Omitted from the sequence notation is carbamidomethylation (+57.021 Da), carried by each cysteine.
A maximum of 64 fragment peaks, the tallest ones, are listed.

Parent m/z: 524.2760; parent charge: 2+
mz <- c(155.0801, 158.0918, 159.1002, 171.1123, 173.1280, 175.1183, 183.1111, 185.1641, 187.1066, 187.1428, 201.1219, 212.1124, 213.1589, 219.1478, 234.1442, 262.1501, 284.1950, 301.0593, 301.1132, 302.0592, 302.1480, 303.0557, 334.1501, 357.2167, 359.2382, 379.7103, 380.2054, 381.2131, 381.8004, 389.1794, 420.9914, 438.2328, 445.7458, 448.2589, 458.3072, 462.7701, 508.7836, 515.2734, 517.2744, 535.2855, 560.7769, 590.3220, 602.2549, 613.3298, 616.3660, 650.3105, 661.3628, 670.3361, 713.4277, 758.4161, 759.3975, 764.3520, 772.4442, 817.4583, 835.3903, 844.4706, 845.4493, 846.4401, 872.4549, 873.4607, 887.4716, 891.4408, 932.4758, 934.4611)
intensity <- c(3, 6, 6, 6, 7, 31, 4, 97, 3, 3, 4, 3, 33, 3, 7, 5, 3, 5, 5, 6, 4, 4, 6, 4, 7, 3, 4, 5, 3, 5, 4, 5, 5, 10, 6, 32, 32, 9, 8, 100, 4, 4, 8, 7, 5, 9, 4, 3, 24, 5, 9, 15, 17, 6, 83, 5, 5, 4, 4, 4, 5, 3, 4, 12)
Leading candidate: LVANDPGFSK (confident)
PTMs: none | Calculated monoisotopic mass: 1046.5397 Da | Intensity explained: 55% | Backbone bonds with an ion: 8 of 9 | Measured neutral mass: 1046.537 Da
Annotated peaks: 535.29 y5, 185.16 a2, 835.39 y8, 213.16 b2, 764.35 y7, 934.46 y9, 515.27 precursor-H2O++, 650.31 y6, 517.27 y5-H2O, 234.14 y2, 171.11 int. VA, 381.21 y3, 438.23 y4, 389.18 int. PGFS, 301.11 int. AND, 302.15 int. PGF, 284.20 b3, 155.08 int. PG

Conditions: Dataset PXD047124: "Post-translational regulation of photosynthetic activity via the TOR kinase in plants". Organism: Nicotiana benthamiana. Conditions of this sample: material: leaf; treatment: AZD-8055 (TOR inhibitor); dose: 10 µM. Proteolytic enzyme: trypsin. The measurements used Q Exactive as the mass spectrometer and HCD for fragmentation.